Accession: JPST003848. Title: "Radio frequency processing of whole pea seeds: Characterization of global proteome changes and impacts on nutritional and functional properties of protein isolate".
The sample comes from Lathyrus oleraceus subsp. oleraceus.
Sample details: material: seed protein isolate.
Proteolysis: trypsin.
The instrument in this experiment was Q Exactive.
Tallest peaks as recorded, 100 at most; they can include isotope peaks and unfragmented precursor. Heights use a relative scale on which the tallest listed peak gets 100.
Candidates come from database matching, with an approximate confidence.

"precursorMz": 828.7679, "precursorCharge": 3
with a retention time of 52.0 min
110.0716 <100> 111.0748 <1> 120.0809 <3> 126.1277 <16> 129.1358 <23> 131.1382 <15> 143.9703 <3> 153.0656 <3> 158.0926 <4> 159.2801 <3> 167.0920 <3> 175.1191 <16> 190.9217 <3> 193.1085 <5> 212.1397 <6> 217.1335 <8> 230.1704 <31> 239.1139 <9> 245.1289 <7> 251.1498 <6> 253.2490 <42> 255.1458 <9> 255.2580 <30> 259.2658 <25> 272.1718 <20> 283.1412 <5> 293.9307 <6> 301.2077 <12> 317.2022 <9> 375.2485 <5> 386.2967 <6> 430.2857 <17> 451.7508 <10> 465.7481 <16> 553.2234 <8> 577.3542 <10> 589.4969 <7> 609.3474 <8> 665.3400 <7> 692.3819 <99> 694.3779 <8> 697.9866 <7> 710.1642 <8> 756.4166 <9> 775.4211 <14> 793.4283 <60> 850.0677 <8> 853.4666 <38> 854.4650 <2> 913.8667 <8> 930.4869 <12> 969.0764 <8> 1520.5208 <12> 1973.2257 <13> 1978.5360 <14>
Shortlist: {"[+229.1629]-SIFDTHLGSTNQTPFVTHPR": "near certain"}
Mods: a TMT 6/10/11-plex tag on the N-terminus
Formula: C108[13C]4H171N30[15N]O33
Calculated mass: 2483.2760 Da
Bond coverage: 11 of 19
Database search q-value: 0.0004
Protein's organism: Pisum sativum
Precursor neutral mass: 2483.282 Da
What each peak is: [(110.0716, "immonium H"), (692.3819, "b4"), (793.4283, "b5"), (853.4666, "y7"), (230.1704, "intact tag"), (129.1358, "reporter"), (272.1718, "y2"), (430.2857, "b2"), (126.1277, "reporter"), (175.1191, "y1"), (465.7481, "b6^2"), (131.1382, "reporter"), (775.4211, "b5-H2O"), (930.4869, "b6"), (577.3542, "b3"), (255.1458, "y2-NH3"), (317.2022, "b1"), (756.4166, "y6"), (239.1139, "internal-TH"), (609.3474, "y5"), (217.1335, "internal-PF-CO"), (245.1289, "internal-PF"), (251.1498, "internal-HL"), (158.0926, "y1-NH3"), (120.0809, "immonium F"), (854.4650, "y7 iso1"), (111.0748, "immonium H iso1")]